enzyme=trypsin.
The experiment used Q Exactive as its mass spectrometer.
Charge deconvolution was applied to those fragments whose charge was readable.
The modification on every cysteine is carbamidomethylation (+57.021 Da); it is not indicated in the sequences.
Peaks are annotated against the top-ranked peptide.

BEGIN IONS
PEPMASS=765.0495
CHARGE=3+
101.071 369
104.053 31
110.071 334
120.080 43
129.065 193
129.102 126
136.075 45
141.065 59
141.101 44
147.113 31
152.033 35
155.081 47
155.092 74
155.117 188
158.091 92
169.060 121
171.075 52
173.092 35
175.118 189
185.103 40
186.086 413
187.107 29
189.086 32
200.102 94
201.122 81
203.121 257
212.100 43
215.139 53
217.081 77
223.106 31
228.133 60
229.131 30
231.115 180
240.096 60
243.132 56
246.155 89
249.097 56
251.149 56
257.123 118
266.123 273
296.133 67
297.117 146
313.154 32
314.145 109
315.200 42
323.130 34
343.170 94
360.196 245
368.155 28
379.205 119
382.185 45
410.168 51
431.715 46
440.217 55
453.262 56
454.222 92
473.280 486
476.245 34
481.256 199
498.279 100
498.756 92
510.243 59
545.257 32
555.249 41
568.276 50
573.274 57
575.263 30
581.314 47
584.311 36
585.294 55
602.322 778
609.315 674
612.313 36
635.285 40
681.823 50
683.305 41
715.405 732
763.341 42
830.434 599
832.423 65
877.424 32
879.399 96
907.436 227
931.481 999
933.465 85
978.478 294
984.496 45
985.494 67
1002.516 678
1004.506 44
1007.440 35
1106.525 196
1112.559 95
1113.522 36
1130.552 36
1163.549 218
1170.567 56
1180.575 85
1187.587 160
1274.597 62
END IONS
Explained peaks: 175.118 = y1, 246.155 = y2, 360.196 = y3, 473.280 = y4, 602.322 = y5, 715.405 = y6, 830.434 = y7, 931.481 = y8, 1002.516 = y9, 1187.587 = y11, 231.115 = b2, 481.256 = b4, 609.315 = b5, 907.436 = b9, 454.222 = b9^2, 978.478 = b10, 1106.525 = b11, 1163.549 = b12, 681.823 = b14^2, 158.091 = y1-NH3, 229.131 = y2-NH3, 343.170 = y3-NH3, 584.311 = y5-H2O, 585.294 = y5-NH3, 984.496 = y9-H2O, 985.494 = y9-NH3, 1112.559 = y10-H2O, 1170.567 = y11-NH3, 545.257 = b11-NH3^2, 573.274 = b12-H2O^2, 1274.597 = b13-NH3, 203.121 = a2, 453.262 = a4, 129.065 = int GA, 155.081 = int AT-H2O, 173.092 = int AT, 186.086 = int QG, 189.086 = int TD-CO, 200.102 = int AQ, 215.139 = int IE-CO, 217.081 = int TD, 228.133 = int IN, 243.132 = int IE, 251.149 = int IH, 257.123 = int GAQ, 266.123 = int HQ, 314.145 = int QGQ, 379.205 = int IHQ, 382.185 = int MIH, 510.243 = int MIHQ, 101.071 = immonium Q, 104.053 = immonium M, 110.071 = immonium H
Best hit: VMIHQPSGGAQGQATDIEINAR - 99%
Formula: C95H157N31O33S
Calculated mass: 2292.1281 Da
Precursor mass error: -0.6 ppm
Intensity explained: 80%
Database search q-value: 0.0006
Measured neutral mass: 2292.127 Da
Order not fixed by the main ion series: V1-M2, I3-H4, P6-G9